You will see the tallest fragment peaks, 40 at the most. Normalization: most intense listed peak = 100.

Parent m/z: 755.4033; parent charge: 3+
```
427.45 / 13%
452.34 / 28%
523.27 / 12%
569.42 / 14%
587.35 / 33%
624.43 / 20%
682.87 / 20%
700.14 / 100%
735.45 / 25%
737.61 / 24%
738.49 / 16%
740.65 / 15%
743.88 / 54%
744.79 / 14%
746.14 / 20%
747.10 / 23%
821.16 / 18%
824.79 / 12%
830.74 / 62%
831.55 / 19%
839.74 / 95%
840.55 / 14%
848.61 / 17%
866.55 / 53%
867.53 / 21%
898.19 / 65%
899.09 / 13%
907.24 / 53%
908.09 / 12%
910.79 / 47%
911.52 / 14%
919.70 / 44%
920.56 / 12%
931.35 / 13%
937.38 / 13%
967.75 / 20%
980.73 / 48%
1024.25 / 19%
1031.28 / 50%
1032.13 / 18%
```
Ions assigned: 452.34 = y4 | 523.27 = y5 | 624.43 = y6 | 866.55 = y8 | 839.74 = y16^2 | 919.70 = y17^2 | 427.45 = b4 | 587.35 = b5 | 700.14 = b13^2 | 821.16 = b15^2 | 907.24 = b17^2 | 980.73 = b18^2 | 1031.28 = b19^2 | 735.45 = y7-H2O | 848.61 = y8-H2O | 569.42 = b5-H2O | 898.19 = b17-H2O^2 | 867.53 = y8 isotope
Peptide: VTLLC[Carbamidomethyl]PGPVFSNLLETAFTGK
Match confidence: probable, 90%
Elemental formula: C104H166N24O30S; Calculated monoisotopic mass: 2263.1922 Da; Precursor error: -1.8 ppm; Bonds covered: 8 of 20

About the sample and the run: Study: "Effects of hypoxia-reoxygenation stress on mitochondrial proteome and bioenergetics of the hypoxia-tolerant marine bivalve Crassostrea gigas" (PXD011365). The biological material was derived from Magallana gigas. Sample conditions: material: gill mitochondria; extract: phosphoprotein-enriched mitochondrial proteins. Enzyme: trypsin. The fragment scans are low resolution (about ±0.5 m/z).